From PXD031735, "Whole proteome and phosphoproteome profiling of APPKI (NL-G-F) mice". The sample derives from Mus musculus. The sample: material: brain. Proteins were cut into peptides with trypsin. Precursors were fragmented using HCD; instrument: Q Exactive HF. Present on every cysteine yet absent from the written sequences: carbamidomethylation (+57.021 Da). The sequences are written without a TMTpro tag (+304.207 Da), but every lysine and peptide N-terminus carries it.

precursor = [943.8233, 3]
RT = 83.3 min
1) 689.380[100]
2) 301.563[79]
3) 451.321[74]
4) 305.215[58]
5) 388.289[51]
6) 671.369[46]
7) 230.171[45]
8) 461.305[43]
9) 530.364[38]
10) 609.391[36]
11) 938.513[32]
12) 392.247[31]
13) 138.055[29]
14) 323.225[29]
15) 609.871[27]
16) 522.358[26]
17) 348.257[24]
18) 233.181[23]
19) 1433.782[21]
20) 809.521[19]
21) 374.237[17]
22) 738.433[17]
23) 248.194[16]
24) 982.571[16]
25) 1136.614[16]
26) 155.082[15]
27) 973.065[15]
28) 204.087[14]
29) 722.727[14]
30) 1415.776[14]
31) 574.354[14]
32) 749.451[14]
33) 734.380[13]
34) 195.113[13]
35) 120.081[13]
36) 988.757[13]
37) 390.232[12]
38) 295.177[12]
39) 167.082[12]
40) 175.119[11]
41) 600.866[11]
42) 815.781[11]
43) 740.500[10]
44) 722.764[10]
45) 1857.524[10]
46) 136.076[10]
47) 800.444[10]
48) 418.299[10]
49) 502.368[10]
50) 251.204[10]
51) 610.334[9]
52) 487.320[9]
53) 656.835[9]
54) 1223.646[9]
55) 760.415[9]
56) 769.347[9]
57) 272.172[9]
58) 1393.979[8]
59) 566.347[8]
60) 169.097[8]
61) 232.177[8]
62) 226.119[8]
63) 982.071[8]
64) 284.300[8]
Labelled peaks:
- 305.215: intact tag
- 392.247: b1
- 451.321: y1
- 487.320: b2-H2O
- 522.358: y2
- 574.354: b3-H3PO4
- 609.391: y3
- 609.871: b6-H3PO4++
- 689.380: b4-H3PO4
- 738.433: y4
- 740.500: int PKPL
- 769.347: b4-H2O
- 938.513: y6
- 973.065: y13-H3PO4++
- 1136.614: y8
- 1415.776: y11-H3PO4
Best hit: SLS(ph)DPKPLS(ph)PTAEESAK [75%]; else S(ph)LSDPKPLS(ph)PTAEESAK [25%]
The site of the modification is ambiguous.
Protein match: Protein bassoon (Bsn, O88737)